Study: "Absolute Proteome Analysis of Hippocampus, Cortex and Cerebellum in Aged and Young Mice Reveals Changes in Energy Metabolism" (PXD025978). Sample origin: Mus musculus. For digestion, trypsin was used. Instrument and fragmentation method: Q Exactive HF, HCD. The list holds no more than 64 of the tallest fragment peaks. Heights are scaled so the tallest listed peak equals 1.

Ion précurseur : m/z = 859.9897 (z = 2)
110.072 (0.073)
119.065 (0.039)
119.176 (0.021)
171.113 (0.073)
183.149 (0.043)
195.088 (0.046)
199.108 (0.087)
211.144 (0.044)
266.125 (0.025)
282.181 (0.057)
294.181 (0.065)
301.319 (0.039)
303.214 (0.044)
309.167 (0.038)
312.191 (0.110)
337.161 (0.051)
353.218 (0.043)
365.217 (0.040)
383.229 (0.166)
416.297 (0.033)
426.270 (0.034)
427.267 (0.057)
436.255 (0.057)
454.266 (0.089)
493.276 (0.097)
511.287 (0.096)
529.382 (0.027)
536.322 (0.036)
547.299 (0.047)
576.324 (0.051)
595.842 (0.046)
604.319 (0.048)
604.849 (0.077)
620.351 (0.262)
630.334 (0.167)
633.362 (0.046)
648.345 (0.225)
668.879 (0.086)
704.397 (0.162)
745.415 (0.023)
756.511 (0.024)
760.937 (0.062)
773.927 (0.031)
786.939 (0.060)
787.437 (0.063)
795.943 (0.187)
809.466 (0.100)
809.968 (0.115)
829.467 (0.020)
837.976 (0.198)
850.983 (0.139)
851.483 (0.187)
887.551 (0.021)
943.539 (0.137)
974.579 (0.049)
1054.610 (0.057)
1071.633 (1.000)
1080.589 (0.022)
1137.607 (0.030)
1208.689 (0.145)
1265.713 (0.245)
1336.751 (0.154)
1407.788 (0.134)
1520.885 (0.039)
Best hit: TPIAAGHPSMNLLLRK (99%)
Elemental formula: C76H131N23O20S
Theoretical neutral mass: 1717.9661 Da
Error: -0.8 ppm
Intensity explained: 85%
Bond coverage: 14 of 15
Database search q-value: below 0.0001
Protein: Isocitrate dehydrogenase [NAD] subunit alpha, mitochondrial (Idh3a, Q9D6R2)
Location: 101-116
Species: Mus musculus
Residues whose order the peaks leave open: N11-L12
Labelled peaks: 1071.633 y9; 620.351 a7; 1265.713 y11; 648.345 b7; 851.483 precursor-NH3 2+; 630.334 b7-H2O; 383.229 b4; 704.397 y13 2+; 1336.751 y12; 1208.689 y10; 850.983 precursor-H2O 2+; 1407.788 y13; 809.968 y15 2+ isotope; 312.191 b3; 809.466 y15 2+; 493.276 b6-H2O; 511.287 b6; 454.266 b5; 199.108 b2; 668.879 y12 2+; 604.849 y10 2+; 110.072 imm(H); 171.113 a2; 294.181 b3-H2O; 787.437 b15 2+ isotope; 760.937 y14 2+; 786.939 b15 2+; 436.255 b5-H2O; 1054.610 y9-NH3; 282.181 int(PIA); 337.161 int(AAGH); 974.579 y8; 547.299 int(PIAAGH); 595.842 y10-H2O 2+; 633.362 y11 2+; 195.088 int(GH); 211.144 int(PI); 303.214 y2; 183.149 int(PI-CO); 353.218 int(PIAA); 365.217 b4-H2O; 1520.885 y14; 536.322 y9 2+; 426.270 a5; 416.297 y3; 529.382 y4; 266.125 int(AGH); 756.511 y6; 887.551 y7